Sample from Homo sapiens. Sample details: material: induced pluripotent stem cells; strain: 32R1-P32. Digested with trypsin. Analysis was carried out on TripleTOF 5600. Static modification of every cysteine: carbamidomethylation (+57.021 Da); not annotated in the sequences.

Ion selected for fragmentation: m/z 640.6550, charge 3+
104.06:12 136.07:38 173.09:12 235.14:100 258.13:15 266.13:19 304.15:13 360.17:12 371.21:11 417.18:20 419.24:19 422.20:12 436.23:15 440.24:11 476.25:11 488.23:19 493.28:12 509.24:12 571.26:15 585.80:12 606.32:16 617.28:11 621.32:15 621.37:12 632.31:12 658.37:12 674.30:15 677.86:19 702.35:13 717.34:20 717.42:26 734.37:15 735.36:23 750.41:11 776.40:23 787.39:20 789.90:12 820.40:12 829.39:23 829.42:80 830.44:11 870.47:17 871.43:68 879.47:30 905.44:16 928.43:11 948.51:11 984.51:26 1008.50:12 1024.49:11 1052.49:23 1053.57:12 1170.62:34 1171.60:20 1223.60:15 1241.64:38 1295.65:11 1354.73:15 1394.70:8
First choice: YVGDMLAWLHQATASEK [90%]
Elemental formula: C86H130N22O26S
Precursor mass error: +9.6 ppm
Bonds covered: 7 of 16
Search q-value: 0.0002
From protein: Conserved oligomeric Golgi complex subunit 6 (COG6, Q9Y2V7)
Protein's organism: Homo sapiens
Order not fixed by the main ion series: Y1-V2, G3-M5, Q11-K17
Labelled peaks:
mz,ion
136.07,imm Y
173.09,y(3)-H2O^2+
371.21,internal LAW
417.18,b(4)-H2O
585.80,y(10)^2+
621.32,y(11)^2+
677.86,y(12)^2+
717.34,y(7)-NH3
734.37,y(7)
735.36,b(13)-NH3^2+
820.40,y(15)-H2O^2+
829.39,y(15)^2+
871.43,y(8)
984.51,y(9)
1223.60,y(11)-H2O
1241.64,y(11)
1354.73,y(12)